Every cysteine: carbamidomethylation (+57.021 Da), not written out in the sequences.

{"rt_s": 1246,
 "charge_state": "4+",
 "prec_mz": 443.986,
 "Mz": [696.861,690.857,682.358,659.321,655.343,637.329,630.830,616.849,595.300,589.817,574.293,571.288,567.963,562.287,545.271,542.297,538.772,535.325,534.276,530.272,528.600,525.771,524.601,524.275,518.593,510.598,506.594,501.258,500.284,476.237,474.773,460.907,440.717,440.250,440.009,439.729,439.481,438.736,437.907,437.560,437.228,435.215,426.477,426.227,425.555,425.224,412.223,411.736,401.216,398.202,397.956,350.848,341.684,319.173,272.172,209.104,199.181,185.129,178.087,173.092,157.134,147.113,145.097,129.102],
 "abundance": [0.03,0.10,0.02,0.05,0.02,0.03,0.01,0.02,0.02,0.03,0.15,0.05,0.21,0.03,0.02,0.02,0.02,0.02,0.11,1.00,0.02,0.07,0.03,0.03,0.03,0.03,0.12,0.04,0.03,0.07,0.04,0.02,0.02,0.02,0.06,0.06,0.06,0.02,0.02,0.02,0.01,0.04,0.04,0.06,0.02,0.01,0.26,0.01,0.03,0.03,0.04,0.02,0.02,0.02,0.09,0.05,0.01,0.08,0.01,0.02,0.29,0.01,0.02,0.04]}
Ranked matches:
1) AIAHAMKVAQDHVEPR - 99%
Modified residues: none; Share of listed intensity explained: 67%; Precursor neutral mass: 1771.915 Da
Peak labels: 157.134 a(2) | 185.129 b(2) | 209.104 int. AH | 272.172 y(2) | 319.173 y(5)(2+) | 350.848 y(9)(3+) | 397.956 y(14)(4+) | 401.216 y(3) | 411.736 b(8)(2+) | 425.224 b(12)(3+) | 425.555 b(12)(3+) iso1 | 426.227 y(15)(4+) | 426.477 y(15)(4+) iso1 | 437.228 y(11)(3+) | 437.560 y(11)(3+) iso1 | 439.481 precursor-H2O(4+) | 439.729 precursor-NH3(4+) | 440.717 y(7)(2+) | 460.907 y(12)(3+) | 476.237 y(8)(2+) | 500.284 y(4) | 501.258 b(14)(3+) | 506.594 y(13)(3+) | 525.771 y(9)(2+) | 530.272 y(14)(3+) | 567.963 y(15)(3+) | 589.817 y(10)(2+) | 595.300 b(6) | 655.343 y(11)(2+) | 690.857 y(12)(2+)

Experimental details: The data were collected using HCD fragmentation. Material: synthetic peptides.